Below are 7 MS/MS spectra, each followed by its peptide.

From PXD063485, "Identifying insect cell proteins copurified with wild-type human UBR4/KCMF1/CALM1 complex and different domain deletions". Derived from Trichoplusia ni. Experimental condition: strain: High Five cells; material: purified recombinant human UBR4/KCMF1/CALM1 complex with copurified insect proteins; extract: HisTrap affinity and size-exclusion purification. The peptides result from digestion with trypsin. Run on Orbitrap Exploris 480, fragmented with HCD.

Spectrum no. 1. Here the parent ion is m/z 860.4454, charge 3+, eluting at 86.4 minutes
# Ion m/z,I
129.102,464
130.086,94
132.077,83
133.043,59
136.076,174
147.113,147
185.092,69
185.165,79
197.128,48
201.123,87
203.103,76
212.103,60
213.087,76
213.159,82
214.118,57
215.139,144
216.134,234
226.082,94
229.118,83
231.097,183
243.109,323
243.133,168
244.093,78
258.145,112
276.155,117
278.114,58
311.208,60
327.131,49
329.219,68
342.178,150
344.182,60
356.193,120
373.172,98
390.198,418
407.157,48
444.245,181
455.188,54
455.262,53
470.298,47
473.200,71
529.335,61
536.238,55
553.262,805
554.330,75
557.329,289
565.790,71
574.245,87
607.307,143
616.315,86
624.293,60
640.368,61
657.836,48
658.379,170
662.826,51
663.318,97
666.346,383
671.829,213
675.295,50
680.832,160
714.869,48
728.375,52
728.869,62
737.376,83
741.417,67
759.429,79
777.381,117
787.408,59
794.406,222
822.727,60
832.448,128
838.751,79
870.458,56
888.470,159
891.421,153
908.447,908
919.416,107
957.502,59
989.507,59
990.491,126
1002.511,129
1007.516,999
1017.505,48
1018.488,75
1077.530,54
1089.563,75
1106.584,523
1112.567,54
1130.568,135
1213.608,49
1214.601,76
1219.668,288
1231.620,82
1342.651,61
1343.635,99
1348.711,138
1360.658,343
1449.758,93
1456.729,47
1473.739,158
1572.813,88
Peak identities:
mz,ion
147.11,y1 +K
276.16,y2 +E
390.20,y3 +N
553.26,y4 +Y
666.35,y5 +I
794.41,y6 +Q
908.45,y7 +N
1007.52,y8 +V
1106.58,y9 +V
1219.67,y10 +L
1348.71,y11 +E
1449.76,y12 +T
216.13,b2 +SK
329.22,b3 +L
444.25,b4 +D
557.33,b5 +I
658.38,b6 +T
759.43,b7 +T
888.47,b8 +E
1002.51,b9 +N
1130.57,b10 +Q
565.79,b10 2+
1231.62,b11 +T
616.32,b11 2+
1360.66,b12 +E
680.83,b12 2+
1473.74,b13 +L
737.38,b13 2+
1572.81,b14 +V
957.50,b17 2+ +VNQ
129.10,y1-H2O
130.09,y1-NH3
258.15,y2-H2O
373.17,y3-NH3
536.24,y4-NH3
777.38,y6-NH3
891.42,y7-NH3
989.51,y8-H2O
990.49,y8-NH3
1089.56,y9-NH3
311.21,b3-H2O
640.37,b6-H2O
741.42,b7-H2O
870.46,b8-H2O
1112.57,b10-H2O
1213.61,b11-H2O
1214.60,b11-NH3
607.31,b11-H2O 2+
1342.65,b12-H2O
1343.64,b12-NH3
671.83,b12-H2O 2+
1456.73,b13-NH3
728.38,b13-H2O 2+
728.87,b13-NH3 2+
529.34,a5
185.09,internal-TT-H2O
185.17,internal-LV-CO
197.13,internal-IT-H2O
201.12,internal-LD-CO
203.10,internal-TT
213.09,internal-TE-H2O
213.16,internal-LV
214.12,internal-VN
215.14,internal-IT
226.08,internal-EN-H2O
229.12,internal-LD
231.10,internal-TE
243.11,internal-NQ
243.13,internal-EL
244.09,internal-EN
278.11,internal-YN
342.18,internal-VNQ
344.18,internal-TEL
356.19,internal-NQI
407.16,internal-YNE
455.26,internal-VNQI
470.30,internal-KLDI
473.20,internal-TENQ
136.08,imm Y
Rank 1: SKLDITTENQTELVVNQIYNEK [99%]
PTMs: none
Elemental formula: C111H183N29O41
Bond coverage: 20 of 21
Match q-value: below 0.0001
Observed mass: 2578.314 Da
Order not fixed by the main ion series: S1-K2

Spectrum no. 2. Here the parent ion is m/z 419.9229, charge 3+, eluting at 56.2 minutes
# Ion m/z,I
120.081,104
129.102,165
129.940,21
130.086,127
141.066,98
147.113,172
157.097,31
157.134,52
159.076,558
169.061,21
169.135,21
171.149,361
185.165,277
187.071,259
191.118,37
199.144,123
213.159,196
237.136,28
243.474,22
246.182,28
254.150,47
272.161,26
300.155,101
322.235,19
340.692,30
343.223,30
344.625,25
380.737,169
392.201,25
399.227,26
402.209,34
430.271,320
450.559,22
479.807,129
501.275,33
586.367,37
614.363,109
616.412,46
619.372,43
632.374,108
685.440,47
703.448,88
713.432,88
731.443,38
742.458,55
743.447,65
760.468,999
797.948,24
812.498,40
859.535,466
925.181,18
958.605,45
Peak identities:
mz,ion
147.11,y1 +K
246.18,y2 +V
616.41,y5 +TRL
703.45,y6 +S
760.47,y7 +G
380.74,y7 2+
859.54,y8 +V
430.27,y8 2+
958.61,y9 +V
479.81,y9 2+
187.07,b2 +DA
300.16,b3 +I
399.23,b4 +V
129.10,y1-H2O
130.09,y1-NH3
685.44,y6-H2O
343.22,y6-H2O 2+
742.46,y7-H2O
743.45,y7-NH3
169.06,b2-H2O
159.08,a2
272.16,a3
157.10,internal-VG
171.15,internal-VV-CO
185.17,internal-IV-CO
199.14,internal-VV
213.16,internal-IV
402.21,internal-GSTR
Rank 1: DAIVVGSTRLVK [99%]
PTMs: none
Elemental formula: C55H100N16O17
Bond coverage: 8 of 11
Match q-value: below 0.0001
Observed mass: 1256.747 Da
Order not fixed by the main ion series: D1-A2, T8-L10

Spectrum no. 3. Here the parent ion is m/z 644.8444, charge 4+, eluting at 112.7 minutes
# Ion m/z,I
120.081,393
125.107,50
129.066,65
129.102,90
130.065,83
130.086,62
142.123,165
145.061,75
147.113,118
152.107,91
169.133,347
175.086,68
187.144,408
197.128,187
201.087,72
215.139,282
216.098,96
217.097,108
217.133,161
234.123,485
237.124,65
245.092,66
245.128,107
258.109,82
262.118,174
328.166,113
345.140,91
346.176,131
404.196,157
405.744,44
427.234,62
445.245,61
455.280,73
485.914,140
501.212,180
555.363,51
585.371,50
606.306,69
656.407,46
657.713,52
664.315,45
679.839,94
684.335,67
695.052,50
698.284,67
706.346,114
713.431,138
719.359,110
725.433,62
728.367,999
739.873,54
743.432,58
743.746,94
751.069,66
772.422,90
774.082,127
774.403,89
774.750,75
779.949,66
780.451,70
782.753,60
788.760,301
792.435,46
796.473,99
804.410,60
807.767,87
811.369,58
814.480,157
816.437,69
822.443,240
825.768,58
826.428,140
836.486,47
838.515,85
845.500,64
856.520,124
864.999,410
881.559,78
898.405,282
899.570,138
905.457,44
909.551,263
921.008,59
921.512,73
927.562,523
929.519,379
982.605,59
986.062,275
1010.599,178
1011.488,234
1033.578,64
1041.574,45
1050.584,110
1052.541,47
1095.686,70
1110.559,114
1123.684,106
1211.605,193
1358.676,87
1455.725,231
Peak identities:
mz,ion
147.11,y1 +K
187.14,y3 2+ +LI
845.50,y7
1033.58,y9 +ST
779.95,y14 2+
836.49,y15 2+ +L
865.00,y16 2+ +G
929.52,y17 2+ +E
986.06,y18 2+ +L
657.71,y18 3+
1050.58,y19 2+ +E
772.42,y22 3+ +SGA
262.12,b2 +NF
129.10,y1-H2O
130.09,y1-NH3
921.01,y17-NH3 2+
1041.57,y19-H2O 2+
245.09,b2-NH3
234.12,a2
216.10,internal-SGA
258.11,internal-GAE
345.14,internal-SGAE
120.08,imm F
780.45,y14 2+ iso1
921.51,y17-NH3 2+ iso1
Rank 1: NFSGAELEGLVRAAQSTAMNRLIK [90%]
PTMs: none
Elemental formula: C110H186N34O35S
Bond coverage: 11 of 23
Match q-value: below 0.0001
Observed mass: 2575.348 Da
Order not fixed by the main ion series: N1-F2, S3-A5, V11-Q15, S16-T17, A18-R21

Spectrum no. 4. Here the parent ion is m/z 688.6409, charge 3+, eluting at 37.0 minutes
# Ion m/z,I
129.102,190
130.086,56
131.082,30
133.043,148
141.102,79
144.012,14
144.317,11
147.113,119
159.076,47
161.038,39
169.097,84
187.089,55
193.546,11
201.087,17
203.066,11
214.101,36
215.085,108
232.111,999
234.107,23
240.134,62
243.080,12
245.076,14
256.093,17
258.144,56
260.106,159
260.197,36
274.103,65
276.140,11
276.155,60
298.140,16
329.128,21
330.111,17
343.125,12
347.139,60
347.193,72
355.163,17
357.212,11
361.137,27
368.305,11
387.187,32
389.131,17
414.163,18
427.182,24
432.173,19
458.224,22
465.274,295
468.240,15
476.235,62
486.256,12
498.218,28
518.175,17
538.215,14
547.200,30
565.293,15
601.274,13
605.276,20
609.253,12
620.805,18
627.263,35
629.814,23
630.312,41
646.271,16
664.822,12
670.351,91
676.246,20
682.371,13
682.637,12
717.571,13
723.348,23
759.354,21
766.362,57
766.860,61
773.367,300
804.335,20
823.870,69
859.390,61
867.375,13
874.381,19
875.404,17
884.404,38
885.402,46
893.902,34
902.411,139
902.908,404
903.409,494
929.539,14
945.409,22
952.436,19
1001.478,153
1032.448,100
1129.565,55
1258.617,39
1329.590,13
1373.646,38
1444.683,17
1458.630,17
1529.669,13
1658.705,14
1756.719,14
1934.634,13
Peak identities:
mz,ion
147.11,y1 +K
276.16,y2 +E
347.19,y3 +A
476.24,y4 +E
605.28,y5 +E
773.37,y7 +PA
387.19,y7 2+
902.41,y8 +E
1001.48,y9 +V
1129.57,y10 +K
565.29,y10 2+
1258.62,y11 +E
629.81,y11 2+
1373.65,y12 +D
1444.68,y13 +A
766.36,y14 2+ +S
823.87,y15 2+ +D
859.39,y16 2+ +A
902.91,y17 2+ +S
952.44,y18 2+ +V
260.11,b2 +C[+57.0215]V
347.14,b3 +S
646.27,b12 2+
129.10,y1-H2O
130.09,y1-NH3
258.14,y2-H2O
458.22,y4-H2O
884.40,y8-H2O
620.81,y11-H2O 2+
893.90,y17-H2O 2+
329.13,b3-H2O
133.04,a1
232.11,a2
682.64,prec-H2O 3+
131.08,internal-SA-CO
141.10,internal-PA-CO
159.08,internal-SA
169.10,internal-PA
201.09,internal-AE
203.07,internal-DS
245.08,internal-DE
256.09,internal-SAD-H2O
274.10,internal-SAD
298.14,internal-EPA
357.21,internal-EKV
361.14,internal-SADS
389.13,internal-DSAD
427.18,internal-EPAE
486.26,internal-EKVE
498.22,internal-PAEEA
627.26,internal-PAEEAE
766.86,y14 2+ iso1
903.41,y17 2+ iso1
Rank 1: C[+57.0215]VSADSADEKVEPAEEAEK [99%]
PTMs: carbamidomethylation on C1
Elemental formula: C83H134N22O37S
Bond coverage: 17 of 18
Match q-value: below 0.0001
Observed mass: 2062.901 Da
Order not fixed by the main ion series: P13-A14

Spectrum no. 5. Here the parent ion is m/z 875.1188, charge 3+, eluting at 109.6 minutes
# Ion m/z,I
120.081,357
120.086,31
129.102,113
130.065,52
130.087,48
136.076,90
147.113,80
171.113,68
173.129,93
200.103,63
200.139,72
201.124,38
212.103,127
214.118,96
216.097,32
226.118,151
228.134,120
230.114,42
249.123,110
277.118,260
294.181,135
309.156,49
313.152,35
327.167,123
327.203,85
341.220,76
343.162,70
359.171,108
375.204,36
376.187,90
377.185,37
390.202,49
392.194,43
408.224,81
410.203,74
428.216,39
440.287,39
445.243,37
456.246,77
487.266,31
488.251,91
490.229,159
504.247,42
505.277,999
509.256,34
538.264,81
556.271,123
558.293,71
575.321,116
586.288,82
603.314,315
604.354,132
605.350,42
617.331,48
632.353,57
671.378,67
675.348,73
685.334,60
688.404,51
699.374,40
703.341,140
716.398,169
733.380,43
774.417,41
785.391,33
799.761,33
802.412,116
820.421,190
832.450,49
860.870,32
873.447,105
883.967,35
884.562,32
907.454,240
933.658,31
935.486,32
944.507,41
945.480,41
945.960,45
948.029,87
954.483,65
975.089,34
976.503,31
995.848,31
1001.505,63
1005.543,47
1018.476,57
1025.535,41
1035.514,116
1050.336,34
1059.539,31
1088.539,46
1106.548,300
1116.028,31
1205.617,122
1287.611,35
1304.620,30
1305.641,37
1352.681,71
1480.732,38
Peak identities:
mz,ion
147.11,y1 +K
294.18,y2 +F
408.22,y3 +N
505.28,y4 +P
820.42,y7 +SEV
907.45,y8 +S
1035.51,y9 +Q
1106.55,y10 +A
1205.62,y11 +V
1352.68,y12 +F
1480.73,y13 +Q
954.48,y17 2+
277.12,b2 +FE
376.19,b3 +V
490.23,b4 +N
603.31,b5 +I
716.40,b6 +I
129.10,y1-H2O
130.09,y1-NH3
487.27,y4-H2O
488.25,y4-NH3
802.41,y7-H2O
1018.48,y9-NH3
509.26,y9-H2O 2+
1088.54,y10-H2O
945.48,y17-H2O 2+
945.96,y17-NH3 2+
586.29,b5-NH3
699.37,b6-NH3
1025.54,b9-NH3
249.12,a2
575.32,a5
688.40,a6
171.11,internal-VA
200.10,internal-AQ
200.14,internal-NI-CO
212.10,internal-PN
214.12,internal-VN
216.10,internal-QS
226.12,internal-PQ
228.13,internal-NI
230.11,internal-QT
309.16,internal-PQT-H2O
327.17,internal-PQT
327.20,internal-VNI
341.22,internal-NII
343.16,internal-EVN
359.17,internal-PNF
375.20,internal-QFV
377.19,internal-TQF
428.22,internal-PQTT
440.29,internal-VNII
456.25,internal-EVNI
556.27,internal-PQTTQ
703.34,internal-PQTTQF
120.08,imm F
Rank 1: FEVNIIPQTTQFVAQSSEVPNFK [99%]
PTMs: none
Elemental formula: C120H183N29O37
Bond coverage: 16 of 22
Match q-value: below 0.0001
Observed mass: 2622.335 Da
Order not fixed by the main ion series: F1-E2, P7-T10, S17-V19

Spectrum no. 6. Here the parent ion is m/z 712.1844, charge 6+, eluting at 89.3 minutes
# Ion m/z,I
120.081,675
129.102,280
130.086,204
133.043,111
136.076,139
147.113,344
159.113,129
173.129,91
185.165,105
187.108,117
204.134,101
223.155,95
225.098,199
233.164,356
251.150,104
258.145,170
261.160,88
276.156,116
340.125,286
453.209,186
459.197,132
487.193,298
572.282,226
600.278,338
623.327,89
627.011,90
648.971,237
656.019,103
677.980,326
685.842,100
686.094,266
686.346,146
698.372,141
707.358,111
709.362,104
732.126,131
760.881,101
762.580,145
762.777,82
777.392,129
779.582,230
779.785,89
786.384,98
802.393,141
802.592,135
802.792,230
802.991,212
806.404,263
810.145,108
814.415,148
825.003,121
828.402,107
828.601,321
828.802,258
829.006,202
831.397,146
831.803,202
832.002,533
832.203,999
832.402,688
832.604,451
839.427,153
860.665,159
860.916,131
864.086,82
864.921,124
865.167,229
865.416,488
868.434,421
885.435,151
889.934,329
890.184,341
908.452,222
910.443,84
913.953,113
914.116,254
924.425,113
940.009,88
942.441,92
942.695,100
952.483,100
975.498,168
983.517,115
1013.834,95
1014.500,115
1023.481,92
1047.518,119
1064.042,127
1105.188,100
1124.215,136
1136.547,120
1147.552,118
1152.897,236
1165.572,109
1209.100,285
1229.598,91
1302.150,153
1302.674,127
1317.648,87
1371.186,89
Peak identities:
mz,ion
147.11,y1 +K
276.16,y2 +E
940.01,y16 2+
627.01,y16 3+
983.52,y17 2+ +S
656.02,y17 3+
709.36,y18 3+ +C[+57.0215]
1165.57,y20 2+ +GF
777.39,y20 3+
1209.10,y21 2+ +S
806.40,y21 3+
839.43,y22 3+ +V
1302.15,y23 2+ +S
868.43,y23 3+
914.12,y24 3+ +H
975.50,y26 3+ +AL
1013.83,y27 3+ +D
1047.52,y28 3+ +T
1152.90,y31 3+ +SDN
261.16,b2 +IF
600.28,b5 +DSH
1014.50,b9
1229.60,b11 +NT
129.10,y1-H2O
130.09,y1-NH3
258.15,y2-H2O
233.16,a2
572.28,a5
340.13,internal-DSH
453.21,internal-DSHI
487.19,internal-FDSH
120.08,imm F
133.04,imm C(cam)
136.08,imm Y
Rank 1: IFDSHIVSDNTDALHSVSGFC[+57.0215]SSNSAYTRRVIVNEIEK [90%]
PTMs: carbamidomethylation on C21
Elemental formula: C183H287N53O63S
Bond coverage: 17 of 37
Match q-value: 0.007
Observed mass: 4267.063 Da
Order not fixed by the main ion series: I1-F2, D3-H5, I6-V7, S8-D9, A13-L14, G19-F20, S23-I36

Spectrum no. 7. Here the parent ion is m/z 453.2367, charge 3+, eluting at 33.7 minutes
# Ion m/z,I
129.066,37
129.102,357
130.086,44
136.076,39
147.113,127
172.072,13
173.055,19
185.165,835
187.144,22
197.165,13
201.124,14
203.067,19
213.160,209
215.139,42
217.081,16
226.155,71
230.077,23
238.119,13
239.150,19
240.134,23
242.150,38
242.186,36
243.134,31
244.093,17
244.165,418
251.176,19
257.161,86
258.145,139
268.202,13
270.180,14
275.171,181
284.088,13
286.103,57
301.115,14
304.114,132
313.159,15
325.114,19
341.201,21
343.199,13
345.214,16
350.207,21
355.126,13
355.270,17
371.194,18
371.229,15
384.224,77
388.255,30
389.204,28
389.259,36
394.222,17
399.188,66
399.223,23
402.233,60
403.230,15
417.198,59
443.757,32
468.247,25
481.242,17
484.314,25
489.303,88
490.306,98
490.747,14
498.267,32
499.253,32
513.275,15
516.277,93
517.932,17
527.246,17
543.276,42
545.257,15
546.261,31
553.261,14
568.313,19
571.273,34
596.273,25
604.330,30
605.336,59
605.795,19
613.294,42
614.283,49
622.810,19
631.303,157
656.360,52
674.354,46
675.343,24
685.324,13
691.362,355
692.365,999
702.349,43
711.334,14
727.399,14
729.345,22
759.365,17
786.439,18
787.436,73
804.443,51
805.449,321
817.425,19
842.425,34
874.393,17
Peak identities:
mz,ion
147.11,y1 +K
244.17,y2 +P
345.21,y3 +T
402.23,y4 +G
516.28,y5 +N
631.30,y6 +D
759.37,y8 +GA
874.39,y9 +D
622.81,y12 2+ +KLE
242.19,b2 +IK
355.27,b3 +L
484.31,b4 +E
656.36,b6 +DG
727.40,b7 +A
842.43,b8 +D
129.10,y1-H2O
130.09,y1-NH3
226.16,y2-H2O
384.22,y4-H2O
498.27,y5-H2O
499.25,y5-NH3
613.29,y6-H2O
614.28,y6-NH3
244.09,internal-DGA
301.12,internal-ADN
371.23,internal-KLE
Rank 1: IKLEDGADNGTPK [99%]
PTMs: none
Elemental formula: C57H96N16O22
Bond coverage: 12 of 12
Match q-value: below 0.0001
Observed mass: 1356.688 Da
Order not fixed by the main ion series: none